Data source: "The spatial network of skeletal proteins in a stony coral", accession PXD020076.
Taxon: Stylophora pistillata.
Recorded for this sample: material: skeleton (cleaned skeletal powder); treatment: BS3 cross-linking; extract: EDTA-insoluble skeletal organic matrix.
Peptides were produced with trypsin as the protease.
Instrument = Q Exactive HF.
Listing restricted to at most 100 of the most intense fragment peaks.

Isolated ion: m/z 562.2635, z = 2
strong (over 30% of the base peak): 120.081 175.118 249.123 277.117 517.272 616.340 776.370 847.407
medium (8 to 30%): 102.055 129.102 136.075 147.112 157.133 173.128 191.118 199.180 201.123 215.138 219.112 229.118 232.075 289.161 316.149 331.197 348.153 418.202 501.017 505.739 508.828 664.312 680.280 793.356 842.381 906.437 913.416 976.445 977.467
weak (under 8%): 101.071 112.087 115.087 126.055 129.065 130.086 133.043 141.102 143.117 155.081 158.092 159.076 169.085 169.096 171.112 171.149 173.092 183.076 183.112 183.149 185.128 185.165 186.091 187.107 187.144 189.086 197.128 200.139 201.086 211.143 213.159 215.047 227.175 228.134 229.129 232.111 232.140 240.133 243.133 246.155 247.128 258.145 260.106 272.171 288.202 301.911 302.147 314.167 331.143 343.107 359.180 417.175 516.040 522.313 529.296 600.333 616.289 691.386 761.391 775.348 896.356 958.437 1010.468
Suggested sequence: FEAC[Carbamidomethyl]VVEGGR - almost certain
PTMs: carbamidomethylation on C4 | Precursor mass error: -0.3 ppm | Explained intensity: 56% | Residues whose order the peaks leave open: none
Matched peaks:
- imm(E), 102.055
- imm(R-NH3), 112.087
- imm(F), 120.081
- imm(C(cam)), 133.043
- y1-NH3, 158.092
- int(EA-CO), 173.092
- y1, 175.118
- int(EA-H2O), 183.076
- int(EA), 201.086
- int(VE-CO), 201.123
- int(VE), 229.118
- int(AC[Carbamidomethyl]), 232.075
- int(C[Carbamidomethyl]V-CO), 232.111
- y2, 232.140
- a2, 249.123
- int(C[Carbamidomethyl]V), 260.106
- b2, 277.117
- y3, 289.161
- int(AC[Carbamidomethyl]V), 331.143
- b3, 348.153
- y4, 418.202
- y5, 517.272
- y6, 616.340
- y7, 776.370
- y8, 847.407
- y9-H2O, 958.437
- y9, 976.445